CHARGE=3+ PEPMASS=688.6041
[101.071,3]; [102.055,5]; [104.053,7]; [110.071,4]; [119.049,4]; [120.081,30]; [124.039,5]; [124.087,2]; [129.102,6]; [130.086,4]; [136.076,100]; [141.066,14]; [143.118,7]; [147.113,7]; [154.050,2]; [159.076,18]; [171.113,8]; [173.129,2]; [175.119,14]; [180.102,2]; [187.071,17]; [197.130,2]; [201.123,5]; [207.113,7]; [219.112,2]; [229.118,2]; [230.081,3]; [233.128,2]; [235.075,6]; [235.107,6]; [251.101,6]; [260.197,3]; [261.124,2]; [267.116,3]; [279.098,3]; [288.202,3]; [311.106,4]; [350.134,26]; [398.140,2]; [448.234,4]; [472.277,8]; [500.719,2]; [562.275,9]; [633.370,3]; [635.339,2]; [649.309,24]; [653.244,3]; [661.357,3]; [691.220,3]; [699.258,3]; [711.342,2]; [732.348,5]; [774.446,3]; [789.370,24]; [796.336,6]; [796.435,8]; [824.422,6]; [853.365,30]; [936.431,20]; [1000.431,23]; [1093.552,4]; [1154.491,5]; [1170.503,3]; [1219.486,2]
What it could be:
  GEYADYM[Oxidation]SMFGM[Oxidation]SNC[Carbamidomethyl]IR: toss-up
  GEYADYMSM[Oxidation]FGM[Oxidation]SNC[Carbamidomethyl]IR: toss-up
Precursor neutral mass: 2062.790 Da
What each peak is under the best match: 175.119 y1 +R, 288.202 y2 +I, 448.234 y3 +C[Carbamidomethyl], 562.275 y4 +N, 649.309 y5 +S, 796.336 y6 +M[Oxidation], 853.365 y7 +G, 1000.431 y8 +F, 500.719 y8++, 187.071 b2 +GE, 350.134 b3 +Y, 699.258 b6 +ADY, 732.348 y6-CH4SO, 789.370 y7-CH4SO, 936.431 y8-CH4SO, 159.076 a2, 207.113 internal YA-CO, 235.075 internal M[Oxidation]S, 235.107 internal YA, 251.101 internal DY-CO, 279.098 internal DY, 311.106 internal YM[Oxidation], 398.140 internal YM[Oxidation]S, 102.055 immonium E, 104.053 immonium M, 120.081 immonium F, 136.076 immonium Y

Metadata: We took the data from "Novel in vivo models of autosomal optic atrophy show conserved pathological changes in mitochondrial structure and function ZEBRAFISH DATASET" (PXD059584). Sample species: Danio rerio. Sample conditions: material: larval heads. Digestion enzyme: trypsin. Analysis was carried out on Q Exactive. The software merged each recognised isotope cluster into one peak at charge 1.